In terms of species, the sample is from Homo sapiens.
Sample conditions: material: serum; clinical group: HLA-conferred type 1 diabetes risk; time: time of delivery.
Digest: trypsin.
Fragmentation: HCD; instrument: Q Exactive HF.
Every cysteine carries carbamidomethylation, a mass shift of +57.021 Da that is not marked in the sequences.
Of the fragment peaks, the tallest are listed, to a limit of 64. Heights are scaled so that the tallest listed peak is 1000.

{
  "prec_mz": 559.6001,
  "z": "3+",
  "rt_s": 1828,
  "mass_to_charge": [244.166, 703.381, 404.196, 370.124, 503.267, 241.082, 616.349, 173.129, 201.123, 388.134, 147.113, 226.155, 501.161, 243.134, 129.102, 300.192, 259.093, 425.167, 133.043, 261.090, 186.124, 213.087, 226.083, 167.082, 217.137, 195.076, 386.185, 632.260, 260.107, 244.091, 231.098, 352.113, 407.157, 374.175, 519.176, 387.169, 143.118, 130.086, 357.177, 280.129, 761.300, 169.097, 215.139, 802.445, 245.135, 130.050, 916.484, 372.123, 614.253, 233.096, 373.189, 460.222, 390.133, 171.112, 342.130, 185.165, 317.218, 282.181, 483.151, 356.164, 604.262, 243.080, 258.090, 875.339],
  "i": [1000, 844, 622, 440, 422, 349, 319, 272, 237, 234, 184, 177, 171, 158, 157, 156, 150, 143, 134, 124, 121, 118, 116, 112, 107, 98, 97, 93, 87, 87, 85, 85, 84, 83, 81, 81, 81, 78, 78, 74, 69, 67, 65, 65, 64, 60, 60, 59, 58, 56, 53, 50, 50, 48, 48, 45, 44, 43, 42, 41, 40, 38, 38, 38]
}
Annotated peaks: {"y1": 147.113, "y2": 244.166, "y3": 404.196, "y4": 503.267, "y5": 616.349, "y6": 703.381, "y7": 802.445, "y8": 916.484, "b2": 259.093, "b3": 388.134, "b4": 519.176, "b5": 632.260, "b6": 761.300, "b7": 875.339, "y1-18": 129.102, "y1-17": 130.086, "y2-18": 226.155, "y3-18": 386.185, "y3-17": 387.169, "b2-18": 241.082, "b3-18": 370.124, "b4-18": 501.161, "b5-18": 614.253, "a2": 231.098, "a5": 604.262, "internal SL-28": 173.129, "internal SL": 201.123, "internal LE-28": 215.139, "internal EN-18": 226.083, "internal EM-28": 233.096, "internal EM-18": 243.080, "internal LE": 243.134, "internal EN": 244.091, "internal CP": 258.090, "internal VC": 260.107, "internal EM": 261.090, "internal VSL-18": 282.181, "internal VSL": 300.192, "internal EML-18": 356.164, "internal LEN": 357.177, "internal EEM-18": 372.123, "internal LVC": 373.189, "internal EML": 374.175, "internal EEM": 390.133, "internal SLVC": 460.222, "imm C(cam)": 133.043}
Match: EEEMLENVSLVCPK
Confidence: confident
Could also be: n/a
Modified residues: only the fixed ones; Formula: C70H117N17O26S2; Mass error: -0.7 ppm; Bonds covered: 12 of 13; Protein match: Apolipoprotein B-100 (APOB, P04114); Protein's organism: Homo sapiens; Order not fixed by the main ion series: none